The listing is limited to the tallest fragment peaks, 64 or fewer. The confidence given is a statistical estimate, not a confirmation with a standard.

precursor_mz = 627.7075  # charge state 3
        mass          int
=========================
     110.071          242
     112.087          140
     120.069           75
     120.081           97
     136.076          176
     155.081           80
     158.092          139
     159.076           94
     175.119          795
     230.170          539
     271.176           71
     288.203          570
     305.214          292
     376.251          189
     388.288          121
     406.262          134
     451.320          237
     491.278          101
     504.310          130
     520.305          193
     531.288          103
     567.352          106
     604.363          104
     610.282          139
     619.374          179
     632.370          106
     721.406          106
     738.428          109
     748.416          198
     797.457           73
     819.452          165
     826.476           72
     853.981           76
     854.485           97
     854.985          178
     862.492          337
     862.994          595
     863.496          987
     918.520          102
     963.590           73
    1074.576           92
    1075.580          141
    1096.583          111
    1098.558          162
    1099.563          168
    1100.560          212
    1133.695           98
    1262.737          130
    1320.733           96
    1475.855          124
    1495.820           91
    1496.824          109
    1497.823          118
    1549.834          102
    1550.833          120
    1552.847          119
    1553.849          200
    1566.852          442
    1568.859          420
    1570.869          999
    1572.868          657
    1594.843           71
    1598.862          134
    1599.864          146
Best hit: [TMTpro]-TGGVEAVK[TMTpro]NELR 99%
Intensity explained: 28%
Protein: Actin nucleation-promoting factor WASL (WASL, O00401)
Protein positions: 262-273
Species: Homo sapiens
Neutral mass: 1880.101 Da
Assigned peaks:
* 112.087 = imm. R-NH3
* 158.092 = y1-NH3
* 175.119 = y1
* 271.176 = y2-NH3
* 288.203 = y2
* 305.214 = tag ion
* 406.262 = b1
* 520.305 = b3
* 531.288 = y4
* 567.352 = y7++
* 619.374 = b4
* 738.428 = y11++
* 748.416 = b5
* 797.457 = b10++
* 819.452 = b6
* 918.520 = b7
* 963.590 = y5
* 1133.695 = y7
* 1262.737 = y8
* 1475.855 = y11

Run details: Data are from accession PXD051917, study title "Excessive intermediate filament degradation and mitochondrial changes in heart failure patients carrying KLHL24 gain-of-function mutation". Sample from Homo sapiens. Protein digestion was performed with trypsin. Data were collected with HCD fragmentation on Orbitrap Exploris 480.